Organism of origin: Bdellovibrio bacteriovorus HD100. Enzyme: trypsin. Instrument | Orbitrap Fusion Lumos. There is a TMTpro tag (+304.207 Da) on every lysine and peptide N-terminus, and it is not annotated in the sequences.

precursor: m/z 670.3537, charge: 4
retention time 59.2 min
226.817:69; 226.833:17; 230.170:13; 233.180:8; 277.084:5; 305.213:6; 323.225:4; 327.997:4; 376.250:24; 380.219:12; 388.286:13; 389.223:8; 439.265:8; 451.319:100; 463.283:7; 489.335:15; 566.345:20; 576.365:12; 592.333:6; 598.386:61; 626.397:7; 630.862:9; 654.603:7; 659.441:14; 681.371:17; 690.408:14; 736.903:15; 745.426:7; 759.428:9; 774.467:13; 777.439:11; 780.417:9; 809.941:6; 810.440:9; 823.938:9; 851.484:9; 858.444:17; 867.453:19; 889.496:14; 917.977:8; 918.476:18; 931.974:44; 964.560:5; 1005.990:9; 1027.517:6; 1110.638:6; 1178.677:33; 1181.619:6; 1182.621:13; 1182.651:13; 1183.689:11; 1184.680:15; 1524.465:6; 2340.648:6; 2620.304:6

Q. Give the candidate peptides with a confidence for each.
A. GTLNSVEVRPDSSSEM(+15.99)AFK
Probability correct: 0.99

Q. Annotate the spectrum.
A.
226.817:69 n/a; 226.833:17 n/a; 230.170:13 n/a; 233.180:8 n/a; 277.084:5 internal EM(+15.99); 305.213:6 intact tag; 323.225:4 n/a; 327.997:4 n/a; 376.250:24 n/a; 380.219:12 n/a; 388.286:13 n/a; 389.223:8 n/a; 439.265:8 n/a; 451.319:100 y1; 463.283:7 b2; 489.335:15 n/a; 566.345:20 n/a; 576.365:12 b3; 592.333:6 n/a; 598.386:61 y2; 626.397:7 n/a; 630.862:9 b9²⁺; 654.603:7 n/a; 659.441:14 n/a; 681.371:17 n/a; 690.408:14 b4; 736.903:15 b11²⁺; 745.426:7 n/a; 759.428:9 b5-H2O; 774.467:13 n/a; 777.439:11 b5; 780.417:9 b12²⁺; 809.941:6 n/a; 810.440:9 n/a; 823.938:9 b13²⁺; 851.484:9 n/a; 858.444:17 b14-H2O²⁺; 867.453:19 b14²⁺; 889.496:14 n/a; 917.977:8 n/a; 918.476:18 n/a; 931.974:44 b15²⁺; 964.560:5 n/a; 1005.990:9 n/a; 1027.517:6 n/a; 1110.638:6 n/a; 1178.677:33 n/a; 1181.619:6 n/a; 1182.621:13 n/a; 1182.651:13 n/a; 1183.689:11 n/a; 1184.680:15 n/a; 1524.465:6 n/a; 2340.648:6 n/a; 2620.304:6 n/a